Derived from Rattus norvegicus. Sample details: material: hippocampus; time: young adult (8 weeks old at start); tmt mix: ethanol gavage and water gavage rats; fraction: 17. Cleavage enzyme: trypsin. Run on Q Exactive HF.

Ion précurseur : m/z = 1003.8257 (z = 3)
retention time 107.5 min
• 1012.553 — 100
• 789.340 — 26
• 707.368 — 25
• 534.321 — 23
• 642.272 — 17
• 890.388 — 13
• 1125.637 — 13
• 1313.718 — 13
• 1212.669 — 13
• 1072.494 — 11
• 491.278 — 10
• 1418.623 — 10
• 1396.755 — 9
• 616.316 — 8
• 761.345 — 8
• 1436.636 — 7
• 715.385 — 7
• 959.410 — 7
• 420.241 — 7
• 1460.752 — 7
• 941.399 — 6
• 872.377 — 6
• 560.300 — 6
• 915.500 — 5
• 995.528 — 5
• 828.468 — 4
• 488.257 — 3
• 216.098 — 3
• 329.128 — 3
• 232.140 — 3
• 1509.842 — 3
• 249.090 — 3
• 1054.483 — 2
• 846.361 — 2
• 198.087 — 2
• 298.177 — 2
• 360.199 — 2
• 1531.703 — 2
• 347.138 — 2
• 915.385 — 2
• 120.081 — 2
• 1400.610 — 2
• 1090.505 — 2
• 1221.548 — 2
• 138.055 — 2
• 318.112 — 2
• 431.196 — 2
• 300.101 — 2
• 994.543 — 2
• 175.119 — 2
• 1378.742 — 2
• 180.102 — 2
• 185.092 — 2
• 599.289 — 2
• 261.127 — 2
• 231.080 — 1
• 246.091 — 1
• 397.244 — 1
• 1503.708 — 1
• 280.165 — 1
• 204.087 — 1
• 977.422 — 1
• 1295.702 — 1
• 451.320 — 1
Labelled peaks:
* 175.119 = y1
* 232.140 = y2
* 360.199 = y3
* 488.257 = y4
* 616.316 = y5
* 715.385 = y6
* 828.468 = y7
* 915.500 = y8
* 1012.553 = y9
* 1125.637 = y10
* 1212.669 = y11
* 1313.718 = y12
* 1460.752 = y13
* 420.241 = b1
* 491.278 = b2
* 642.272 = b3
* 789.340 = b4
* 890.388 = b5
* 977.422 = b6
* 1090.505 = b7
* 1221.548 = b8
* 1436.636 = b10
* 599.289 = y5-NH3
* 994.543 = y9-H2O
* 995.528 = y9-NH3
* 1295.702 = y12-H2O
* 1396.755 = y13-CH4SO
* 1509.842 = y14-CH4SO
* 872.377 = b5-H2O
* 959.410 = b6-H2O
* 1072.494 = b7-H2O
* 1418.623 = b10-H2O
* 1531.703 = b11-H2O
* 761.345 = a4
* 185.092 = int(PS)
* 198.087 = int(NT-H2O)
* 216.098 = int(NT)
* 231.080 = int(M[+15.9949]T-H2O)
* 246.091 = int(MN)
* 249.090 = int(M[+15.9949]T)
* 261.127 = int(LM[+15.9949])
* 280.165 = int(SLP-H2O)
* 298.177 = int(SLP)
* 329.128 = int(MNT-H2O)
* 347.138 = int(MNT)
* 397.244 = int(PSLV)
* 120.081 = F immonium
Putative peptide: [+304.2071]-DAC[+47.9847]FTSLMNTLM[+15.9949]TSLPSLVQQQGR
Confidence: fairly high, 90%
Also possible: n/a
Modifications: a TMTpro tag on the N-terminus, trioxidation on C3 and oxidation on M12
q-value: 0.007
Observed mass: 3008.455 Da
Residues whose order the peaks leave open: N9-T10